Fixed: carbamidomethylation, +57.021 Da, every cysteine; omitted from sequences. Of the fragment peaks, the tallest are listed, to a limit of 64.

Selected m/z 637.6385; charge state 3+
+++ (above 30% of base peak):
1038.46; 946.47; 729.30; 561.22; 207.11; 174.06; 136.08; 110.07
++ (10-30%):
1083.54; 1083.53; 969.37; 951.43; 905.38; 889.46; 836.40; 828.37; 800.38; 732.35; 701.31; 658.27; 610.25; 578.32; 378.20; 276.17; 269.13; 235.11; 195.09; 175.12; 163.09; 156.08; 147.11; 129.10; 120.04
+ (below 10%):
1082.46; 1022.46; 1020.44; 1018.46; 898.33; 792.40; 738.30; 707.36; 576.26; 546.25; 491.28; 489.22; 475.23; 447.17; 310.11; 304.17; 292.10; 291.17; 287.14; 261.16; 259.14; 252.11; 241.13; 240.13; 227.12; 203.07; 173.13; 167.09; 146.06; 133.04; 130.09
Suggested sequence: HGDHNPAVHGPGFLANDR - firm
Chemical formula: C82H119N29O25 | Mass error: +0.3 ppm
Peaks accounted for:
imm H	110.07
a2	167.09
y1	175.12
b2	195.09
b3-H2O	292.10
b3	310.11
b4	447.17
y4	475.23
b5	561.22
b6	658.27
a7	701.31
b7	729.30
y7	792.40
a8	800.38
b8	828.37
y8	889.46
y9	946.47
b10	1022.46
y10	1083.54

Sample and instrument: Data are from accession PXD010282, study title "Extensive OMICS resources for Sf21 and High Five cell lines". Species listed for the study: Spodoptera frugiperda and Trichoplusia ni. Digestion: trypsin. Processing: isotope clusters collapsed and converted to charge 1; other peaks left as measured.